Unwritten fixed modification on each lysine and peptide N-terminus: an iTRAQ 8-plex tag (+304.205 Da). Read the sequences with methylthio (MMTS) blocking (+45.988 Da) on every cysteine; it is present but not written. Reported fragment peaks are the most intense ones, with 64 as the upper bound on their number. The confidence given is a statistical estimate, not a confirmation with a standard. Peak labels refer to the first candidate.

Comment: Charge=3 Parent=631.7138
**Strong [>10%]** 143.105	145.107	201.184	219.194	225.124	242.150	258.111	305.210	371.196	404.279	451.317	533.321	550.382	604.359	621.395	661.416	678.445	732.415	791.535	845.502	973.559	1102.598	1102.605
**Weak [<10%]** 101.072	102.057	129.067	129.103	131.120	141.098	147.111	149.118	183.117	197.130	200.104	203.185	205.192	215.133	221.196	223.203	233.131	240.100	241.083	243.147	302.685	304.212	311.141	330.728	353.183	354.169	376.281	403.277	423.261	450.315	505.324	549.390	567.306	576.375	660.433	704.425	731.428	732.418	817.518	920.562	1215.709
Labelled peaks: y1 (451.32), y2 (550.38), y3 (678.45), y4 (791.54), y5 (920.56), b1 (404.28), b2 (533.32), b3 (604.36), b4 (732.42), b5 (845.50), b6 (973.56), b7 (1102.61), y3-H2O (660.43), y3-NH3 (661.42), a1 (376.28), a2 (505.32), a4 (704.43), int AQ (200.10), int QL (242.15), imm. Q (101.07), whole tag (305.21)
Likeliest peptide: VEAQLQELQVK - secure, 99%
Molecular formula: C70[13C]14H145N21[15N]2O25
Share of listed intensity explained: 53%
Backbone bonds with an ion: 10 of 10
Organism: Homo sapiens
Observed mass: 1892.120 Da
Stretches of unproven order: none

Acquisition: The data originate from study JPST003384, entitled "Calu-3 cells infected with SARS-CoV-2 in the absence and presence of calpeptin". The sample is from Homo sapiens. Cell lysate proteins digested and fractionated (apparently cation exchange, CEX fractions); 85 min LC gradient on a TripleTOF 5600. The sample: strain: Calu-3; material: cells. Proteolysis was carried out with trypsin. Measured on TripleTOF 5600.